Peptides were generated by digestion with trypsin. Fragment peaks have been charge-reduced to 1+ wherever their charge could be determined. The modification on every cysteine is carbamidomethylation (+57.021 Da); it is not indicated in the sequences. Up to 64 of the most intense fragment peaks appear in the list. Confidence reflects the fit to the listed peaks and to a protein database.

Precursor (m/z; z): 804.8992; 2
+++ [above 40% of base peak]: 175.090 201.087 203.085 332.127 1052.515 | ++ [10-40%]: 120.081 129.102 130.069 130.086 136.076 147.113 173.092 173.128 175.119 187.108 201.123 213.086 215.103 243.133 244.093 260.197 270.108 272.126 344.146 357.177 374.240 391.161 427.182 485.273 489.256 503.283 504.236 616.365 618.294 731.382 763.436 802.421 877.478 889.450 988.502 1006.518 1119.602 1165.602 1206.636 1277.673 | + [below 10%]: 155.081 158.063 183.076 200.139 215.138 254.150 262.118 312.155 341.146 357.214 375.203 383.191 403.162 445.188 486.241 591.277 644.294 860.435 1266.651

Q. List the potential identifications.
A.
1. MAEASLENFIENIK | secure, 99%

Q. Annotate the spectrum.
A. 120.081 imm. F; 129.102 y1-H2O; 130.086 y1-NH3; 147.113 y1; 173.092 internal AE-CO; 173.128 internal SL-CO; 175.090 a2; 183.076 internal AE-H2O; 201.087 internal AE; 201.123 internal SL; 203.085 b2; 215.138 internal LE-CO; 243.133 internal LE; 244.093 internal EN; 260.197 y2; 262.118 internal NF; 272.126 internal AEA; 332.127 b3; 357.177 internal LEN; 357.214 y3-NH3; 374.240 y3; 375.203 internal NFI; 391.161 internal ENF; 403.162 b4; 485.273 y4-H2O; 503.283 y4; 616.365 y5; 763.436 y6; 877.478 y7; 988.502 y8-H2O; 1006.518 y8; 1119.602 y9; 1206.636 y10; 1277.673 y11

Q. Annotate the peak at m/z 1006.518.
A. The peak at m/z 1006.518 is assigned to y8, which represents the last 8 residues (ENFIENIK), charge 1+.

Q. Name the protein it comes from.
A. Probable inactive tRNA-specific adenosine deaminase-like protein 3 (LOC118279654, A0A9R0DIM5, Spodoptera frugiperda), residues 14 to 27.

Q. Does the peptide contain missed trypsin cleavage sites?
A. Missed cleavages: none.